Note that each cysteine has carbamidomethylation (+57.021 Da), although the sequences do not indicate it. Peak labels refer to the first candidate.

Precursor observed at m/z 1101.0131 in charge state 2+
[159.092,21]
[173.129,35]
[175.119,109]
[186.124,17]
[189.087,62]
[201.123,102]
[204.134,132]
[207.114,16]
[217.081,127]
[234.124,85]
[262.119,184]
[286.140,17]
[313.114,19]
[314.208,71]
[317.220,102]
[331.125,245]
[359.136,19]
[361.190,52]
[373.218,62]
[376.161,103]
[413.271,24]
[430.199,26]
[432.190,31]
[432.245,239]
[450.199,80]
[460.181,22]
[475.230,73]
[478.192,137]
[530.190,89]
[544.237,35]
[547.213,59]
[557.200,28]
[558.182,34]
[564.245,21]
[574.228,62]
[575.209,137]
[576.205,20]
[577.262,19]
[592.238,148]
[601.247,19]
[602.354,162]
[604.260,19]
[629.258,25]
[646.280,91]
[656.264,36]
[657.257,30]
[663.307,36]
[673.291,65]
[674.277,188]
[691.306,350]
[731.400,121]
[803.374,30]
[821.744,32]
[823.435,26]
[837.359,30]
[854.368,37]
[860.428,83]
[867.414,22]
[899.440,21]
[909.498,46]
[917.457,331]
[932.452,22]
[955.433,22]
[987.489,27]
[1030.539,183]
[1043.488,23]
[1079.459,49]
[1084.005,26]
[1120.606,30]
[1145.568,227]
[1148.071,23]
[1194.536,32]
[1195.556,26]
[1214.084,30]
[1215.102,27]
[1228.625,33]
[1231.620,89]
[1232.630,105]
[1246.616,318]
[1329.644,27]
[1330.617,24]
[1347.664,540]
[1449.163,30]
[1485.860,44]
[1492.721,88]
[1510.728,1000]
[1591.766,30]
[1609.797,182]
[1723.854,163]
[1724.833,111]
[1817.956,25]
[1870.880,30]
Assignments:
y2 +GK 204.134
y3 +L 317.220
y4 +D 432.245
y6 +GI 602.354
y7 +E 731.400
y8 +E 860.428
y9 +G 917.457
y10 +L 1030.539
y11 +D 1145.568
y12 +T 1246.616
y13 +T 1347.664
y14 +Y 1510.728
y15 +V 1609.797
y16 +N 1723.854
b2 +SE 217.081
b3 +N 331.125
b4 +F 478.192
b5 +N 592.238
b6 +V 691.306
b7 +Y 854.368
y2-H2O 186.124
y9-H2O 899.440
y13-H2O 1329.644
y14-H2O 1492.721
y15-H2O 1591.766
b3-H2O 313.114
b4-H2O 460.181
b5-H2O 574.228
b5-NH3 575.209
b6-H2O 673.291
b6-NH3 674.277
a2 189.087
a4 450.199
a5 564.245
a6 663.307
int NF-CO 234.124
int NF 262.119
int DLG 286.140
int FNV 361.190
int NFN 376.161
int NFNV 475.230
Proposed peptide: SENFNVYTTDLGEEGIDLGK
Probability correct: 0.99
Modifications: none | Elemental formula: C95H145N23O37 | Mass error: -2.5 ppm | Backbone bonds with an ion: 16 of 19 | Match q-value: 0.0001 | Neutral mass: 2200.012 Da

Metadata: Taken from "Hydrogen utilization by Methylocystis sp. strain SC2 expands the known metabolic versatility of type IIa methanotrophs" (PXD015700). The sample material stems from Methylocystis hydrogenophila. Sample conditions: strain: SC2; material: cells. Protein cleavage by trypsin. Data were collected on Q Exactive.